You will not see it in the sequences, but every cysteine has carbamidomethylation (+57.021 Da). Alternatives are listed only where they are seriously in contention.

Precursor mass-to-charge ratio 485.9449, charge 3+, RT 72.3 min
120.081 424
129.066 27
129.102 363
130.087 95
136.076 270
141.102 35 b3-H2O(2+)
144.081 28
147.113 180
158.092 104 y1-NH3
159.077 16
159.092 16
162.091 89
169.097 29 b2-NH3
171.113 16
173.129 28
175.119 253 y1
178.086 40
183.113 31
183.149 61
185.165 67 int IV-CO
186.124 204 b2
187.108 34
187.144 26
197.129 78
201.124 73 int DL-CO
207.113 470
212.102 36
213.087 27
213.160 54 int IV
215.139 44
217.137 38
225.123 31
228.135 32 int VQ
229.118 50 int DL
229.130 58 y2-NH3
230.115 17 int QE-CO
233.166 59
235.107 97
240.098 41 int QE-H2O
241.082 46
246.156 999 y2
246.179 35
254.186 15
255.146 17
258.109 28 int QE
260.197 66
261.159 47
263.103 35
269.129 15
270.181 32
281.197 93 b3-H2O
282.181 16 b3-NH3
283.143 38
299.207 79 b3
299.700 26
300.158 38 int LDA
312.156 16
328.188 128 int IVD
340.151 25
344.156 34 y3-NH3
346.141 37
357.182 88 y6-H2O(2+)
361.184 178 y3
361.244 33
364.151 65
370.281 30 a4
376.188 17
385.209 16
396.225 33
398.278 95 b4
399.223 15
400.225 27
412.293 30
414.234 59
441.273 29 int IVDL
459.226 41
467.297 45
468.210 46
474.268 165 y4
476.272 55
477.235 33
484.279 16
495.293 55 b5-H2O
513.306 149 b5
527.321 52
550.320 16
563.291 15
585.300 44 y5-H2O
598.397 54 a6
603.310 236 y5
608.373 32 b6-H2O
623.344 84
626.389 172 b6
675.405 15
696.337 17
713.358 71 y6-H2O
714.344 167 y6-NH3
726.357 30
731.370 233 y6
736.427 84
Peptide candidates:
  GKIVDLVQELDAR (0.99)
PTMs: none | Chemical formula: C63H110N18O21 | Calculated mass: 1454.8093 Da | Mass error: +2.5 ppm | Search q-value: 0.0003 | Neutral mass: 1454.813 Da | Order not fixed by the main ion series: G1-K2

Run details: Protease for the digest: trypsin. Instrument used: Q Exactive. Fragmentation used: HCD.